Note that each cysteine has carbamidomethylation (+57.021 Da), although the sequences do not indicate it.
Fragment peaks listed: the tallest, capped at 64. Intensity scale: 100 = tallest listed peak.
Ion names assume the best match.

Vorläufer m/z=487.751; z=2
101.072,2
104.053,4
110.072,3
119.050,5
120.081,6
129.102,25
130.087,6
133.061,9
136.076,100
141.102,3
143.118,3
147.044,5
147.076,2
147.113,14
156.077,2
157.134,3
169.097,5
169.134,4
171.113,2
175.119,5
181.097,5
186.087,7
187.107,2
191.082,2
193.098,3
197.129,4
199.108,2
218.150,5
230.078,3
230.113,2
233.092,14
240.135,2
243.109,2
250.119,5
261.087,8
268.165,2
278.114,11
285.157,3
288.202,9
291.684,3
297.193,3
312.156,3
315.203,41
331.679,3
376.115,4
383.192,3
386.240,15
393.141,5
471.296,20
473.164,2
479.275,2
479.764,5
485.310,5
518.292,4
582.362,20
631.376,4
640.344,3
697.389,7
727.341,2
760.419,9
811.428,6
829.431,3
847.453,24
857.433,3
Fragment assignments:
y_1 +K: 147.113
y_2 +A: 218.150
y_3 +P: 315.203
y_4 +A: 386.240
y_5 +V: 485.310
y_6 +P: 582.362
y_6(2+): 291.684
y_7 +D: 697.389
y_8 +N: 811.428
b_2 +YN: 278.114
b_3 +D: 393.141
y_1-H2O: 129.102
y_1-NH3: 130.087
y_3-H2O: 297.193
b_2-NH3: 261.087
b_3-NH3: 376.115
b_4-NH3: 473.164
a_2: 250.119
AP-CO internal: 141.102
VA-CO internal: 143.118
AP internal: 169.097
PV-CO internal: 169.134
VA internal: 171.113
PV internal: 197.129
ND internal: 230.078
APA internal: 240.135
PVA internal: 268.165
DPV internal: 312.156
DPVA internal: 383.192
imm. Y: 136.076
Leading candidate: YNDPVAPAK
How sure: 0.99
Modifications: none | Matched intensity: 64% | Bond coverage: 8 of 8 | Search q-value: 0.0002 | Precursor neutral mass: 973.487 Da

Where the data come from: The proteins were cleaved with trypsin. The measurements used Q Exactive HF as the mass spectrometer and HCD for fragmentation.